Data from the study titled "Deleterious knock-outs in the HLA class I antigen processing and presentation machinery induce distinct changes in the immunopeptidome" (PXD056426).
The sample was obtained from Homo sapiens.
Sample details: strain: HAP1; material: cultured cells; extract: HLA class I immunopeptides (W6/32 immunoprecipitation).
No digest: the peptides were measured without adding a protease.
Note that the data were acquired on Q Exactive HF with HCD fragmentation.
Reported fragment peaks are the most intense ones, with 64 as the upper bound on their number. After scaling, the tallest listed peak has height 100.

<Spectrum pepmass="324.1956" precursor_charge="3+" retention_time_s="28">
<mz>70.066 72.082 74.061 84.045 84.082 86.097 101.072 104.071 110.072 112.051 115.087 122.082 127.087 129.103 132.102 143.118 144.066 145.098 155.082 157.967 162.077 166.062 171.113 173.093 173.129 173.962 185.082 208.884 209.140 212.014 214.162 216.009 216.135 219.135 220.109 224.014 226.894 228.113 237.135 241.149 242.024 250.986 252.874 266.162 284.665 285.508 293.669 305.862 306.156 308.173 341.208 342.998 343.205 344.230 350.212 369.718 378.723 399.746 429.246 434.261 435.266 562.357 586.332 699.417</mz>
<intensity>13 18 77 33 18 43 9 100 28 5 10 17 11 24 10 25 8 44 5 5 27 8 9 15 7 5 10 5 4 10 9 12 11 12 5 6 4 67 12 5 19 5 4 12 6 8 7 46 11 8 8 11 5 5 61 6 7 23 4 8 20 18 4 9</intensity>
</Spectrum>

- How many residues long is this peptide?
  Residues: 9.

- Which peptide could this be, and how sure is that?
  TAVHKSKSL (confidence 99%)

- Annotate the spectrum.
  72.082  immonium V
74.061  a1
84.082  immonium K-NH3
86.097  immonium L/I
110.072  immonium H
132.102  y1
145.098  a2
155.082  b2-H2O
173.093  b2
219.135  y2
308.173  int(AVH)
341.208  y6-H2O 2+
344.230  int(KSK)
350.212  y6 2+
399.746  y7 2+
434.261  y4
435.266  y8 2+
562.357  y5
699.417  y6

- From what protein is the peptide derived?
  Sterol regulatory element-binding protein 1 (SREBF1, P36956), residues 389 to 397.